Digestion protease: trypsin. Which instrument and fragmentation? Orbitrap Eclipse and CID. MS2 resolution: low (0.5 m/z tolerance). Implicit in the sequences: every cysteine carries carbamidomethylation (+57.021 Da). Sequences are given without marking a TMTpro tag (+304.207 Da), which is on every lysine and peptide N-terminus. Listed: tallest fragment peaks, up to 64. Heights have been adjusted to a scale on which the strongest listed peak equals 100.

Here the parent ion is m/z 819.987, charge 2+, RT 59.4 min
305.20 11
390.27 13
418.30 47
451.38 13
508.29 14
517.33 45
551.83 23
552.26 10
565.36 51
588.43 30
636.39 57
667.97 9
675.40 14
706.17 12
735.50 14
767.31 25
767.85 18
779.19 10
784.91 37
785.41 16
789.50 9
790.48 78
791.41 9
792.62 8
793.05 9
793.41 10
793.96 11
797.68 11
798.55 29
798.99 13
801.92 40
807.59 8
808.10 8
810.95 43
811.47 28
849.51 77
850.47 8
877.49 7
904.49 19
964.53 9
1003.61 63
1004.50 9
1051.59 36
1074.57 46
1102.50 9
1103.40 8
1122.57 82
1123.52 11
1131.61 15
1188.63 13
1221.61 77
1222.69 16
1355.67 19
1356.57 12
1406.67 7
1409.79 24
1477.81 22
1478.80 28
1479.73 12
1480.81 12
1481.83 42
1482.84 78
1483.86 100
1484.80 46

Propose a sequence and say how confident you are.
1. LVASDNVAGGK (secure, 99%)

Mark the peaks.
* 451.38 = y1
* 508.29 = y2
* 565.36 = y3
* 636.39 = y4
* 735.50 = y5
* 849.51 = y6
* 964.53 = y7
* 1051.59 = y8
* 1122.57 = y9
* 1221.61 = y10
* 418.30 = b1
* 517.33 = b2
* 588.43 = b3
* 675.40 = b4
* 790.48 = b5
* 904.49 = b6
* 1003.61 = b7
* 1074.57 = b8
* 1131.61 = b9
* 1188.63 = b10
* 390.27 = a1
* 810.95 = precursor-18^2
* 791.41 = b5 isotope
* 850.47 = y6 isotope
* 1004.50 = b7 isotope
* 1123.52 = y9 isotope
* 1222.69 = y10 isotope

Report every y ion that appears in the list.
y1, y2, y3, y4, y5, y6, y7, y8, y9 and y10.

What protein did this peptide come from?
Ribose ABC transport system, permease protein RbsC (KY5_6279c, A0A291QIE5), residues 470 to 480.

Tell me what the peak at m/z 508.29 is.
The identity of the m/z 508.29 peak is y2: the last 2 residues (GK), charge 1+.

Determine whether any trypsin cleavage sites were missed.
Zero missed sites.